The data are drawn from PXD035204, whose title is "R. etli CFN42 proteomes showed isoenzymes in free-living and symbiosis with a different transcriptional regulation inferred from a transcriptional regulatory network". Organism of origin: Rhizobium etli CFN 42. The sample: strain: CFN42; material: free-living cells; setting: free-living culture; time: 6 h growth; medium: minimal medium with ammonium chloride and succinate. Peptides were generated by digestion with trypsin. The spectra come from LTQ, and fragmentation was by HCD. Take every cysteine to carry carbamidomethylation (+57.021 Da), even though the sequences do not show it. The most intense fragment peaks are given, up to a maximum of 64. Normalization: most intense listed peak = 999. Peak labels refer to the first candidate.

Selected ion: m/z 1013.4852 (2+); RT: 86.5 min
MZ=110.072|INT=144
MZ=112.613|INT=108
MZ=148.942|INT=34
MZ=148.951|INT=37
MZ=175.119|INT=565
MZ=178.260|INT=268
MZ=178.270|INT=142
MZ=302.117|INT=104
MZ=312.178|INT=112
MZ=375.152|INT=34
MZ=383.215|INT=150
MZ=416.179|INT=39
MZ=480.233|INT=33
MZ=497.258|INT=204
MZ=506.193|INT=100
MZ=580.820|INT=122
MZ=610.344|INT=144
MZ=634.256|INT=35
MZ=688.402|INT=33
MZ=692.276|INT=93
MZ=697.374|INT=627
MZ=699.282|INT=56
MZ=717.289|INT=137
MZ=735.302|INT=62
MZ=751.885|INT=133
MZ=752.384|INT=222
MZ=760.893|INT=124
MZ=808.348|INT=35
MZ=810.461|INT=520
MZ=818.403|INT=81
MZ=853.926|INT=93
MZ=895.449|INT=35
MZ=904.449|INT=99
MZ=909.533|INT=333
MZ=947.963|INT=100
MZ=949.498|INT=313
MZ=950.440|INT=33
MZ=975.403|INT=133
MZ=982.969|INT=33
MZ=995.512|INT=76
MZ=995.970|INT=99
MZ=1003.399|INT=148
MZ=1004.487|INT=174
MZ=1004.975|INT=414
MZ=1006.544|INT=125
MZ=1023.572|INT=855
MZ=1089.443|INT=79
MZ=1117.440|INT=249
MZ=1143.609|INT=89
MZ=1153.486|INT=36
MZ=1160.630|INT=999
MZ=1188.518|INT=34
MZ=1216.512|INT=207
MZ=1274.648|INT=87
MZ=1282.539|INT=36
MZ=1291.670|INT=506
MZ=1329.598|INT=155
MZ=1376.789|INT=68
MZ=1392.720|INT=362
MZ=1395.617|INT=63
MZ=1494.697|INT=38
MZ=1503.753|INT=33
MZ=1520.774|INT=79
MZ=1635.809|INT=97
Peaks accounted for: 175.119 y(1) +R | 312.178 y(2) +H | 383.215 y(3) +A | 497.258 y(4) +N | 610.344 y(5) +L | 697.374 y(6) +S | 810.461 y(7) +I | 909.533 y(8) +V | 1023.572 y(9) +N | 1160.630 y(10) +H | 580.820 y(10) 2+ | 1291.670 y(11) +M | 1392.720 y(12) +T | 1520.774 y(13) +Q | 760.893 y(13) 2+ | 1635.809 y(14) +D | 818.403 y(14) 2+ | 853.926 y(15) 2+ +A | 904.449 y(16) 2+ +T | 947.963 y(17) 2+ +S | 506.193 b(5) | 634.256 b(6) +Q | 735.302 b(7) +T | 1003.399 b(9) +MH | 1117.440 b(10) +N | 1216.512 b(11) +V | 1329.598 b(12) +I | 480.233 y(4)-NH3 | 1006.544 y(9)-NH3 | 1143.609 y(10)-NH3 | 1274.648 y(11)-NH3 | 1503.753 y(13)-NH3 | 751.885 y(13)-H2O 2+ | 752.384 y(13)-NH3 2+ | 895.449 y(16)-H2O 2+ | 302.117 b(3)-H2O | 717.289 b(7)-H2O | 975.403 a(9) | 1089.443 a(10) | 1188.518 a(11) | 1004.487 parent-H2O 2+ | 1004.975 parent-NH3 2+ | 375.152 internal-STAD | 416.179 internal-TADQ | 110.072 immonium H
What it could be: {"MSTADQTMHNVISLNAHR": 0.99}
Mods: none
Calculated mass: 2024.9520 Da
Explained intensity: 85%
Residues whose order the peaks leave open: none